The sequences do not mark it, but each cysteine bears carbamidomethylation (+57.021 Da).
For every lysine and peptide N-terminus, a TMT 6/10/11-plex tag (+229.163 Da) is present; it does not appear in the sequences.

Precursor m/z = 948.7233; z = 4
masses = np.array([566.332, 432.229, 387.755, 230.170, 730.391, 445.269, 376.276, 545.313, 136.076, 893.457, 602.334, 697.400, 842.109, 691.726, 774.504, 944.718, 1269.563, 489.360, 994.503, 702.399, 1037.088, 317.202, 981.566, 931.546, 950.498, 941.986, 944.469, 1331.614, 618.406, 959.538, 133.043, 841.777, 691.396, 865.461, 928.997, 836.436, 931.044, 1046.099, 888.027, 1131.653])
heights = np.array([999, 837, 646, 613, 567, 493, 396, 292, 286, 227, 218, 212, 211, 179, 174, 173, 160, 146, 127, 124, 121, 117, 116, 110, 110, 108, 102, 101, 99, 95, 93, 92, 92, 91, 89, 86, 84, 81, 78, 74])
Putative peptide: SDIGQYTCDCGTDQTSGKLDIEDREIK
How sure: 99%
Calculated monoisotopic mass: 3790.8598 Da; Protein match: Titin (Ttn, A2ASS6)
Peak identities: y7++ at 566.332, b2+ at 432.229, y4++ at 387.755, tag ion at 230.170, b5+ at 730.391, y5++ at 445.269, y1+ at 376.276, b3+ at 545.313, immonium Y at 136.076, b6+ at 893.457, b4+ at 602.334, y14+++ at 697.400, y18+++ isotope at 842.109, y4+ at 774.504, precursor-NH3++++ isotope at 944.718, b9+ at 1269.563, y2+ at 489.360, b7+ at 994.503, a5+ at 702.399, y14-NH3++ at 1037.088, b1+ at 317.202, y13++ at 981.566, y12++ isotope at 931.546, precursor-NH3++++ at 944.469, y3+ at 618.406, immonium C(cam) at 133.043, y18+++ at 841.777, a6+ at 865.461, y12++ at 931.044, y7+ at 1131.653

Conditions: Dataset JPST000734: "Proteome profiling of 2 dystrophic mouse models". The sample under study is from Mus musculus. Sample details: strain: C57BL/6 background; material: tibialis anterior muscle; health: mixed: healthy and Duchenne muscular dystrophy models; time: 16 weeks of age; multiplexed genotypes: wild type, mdx, mdx52 (3 mice each); fraction: IEF fraction 19. The enzyme used for digestion was trypsin. The fragmentation method was HCD, and the measurements were made on Q Exactive.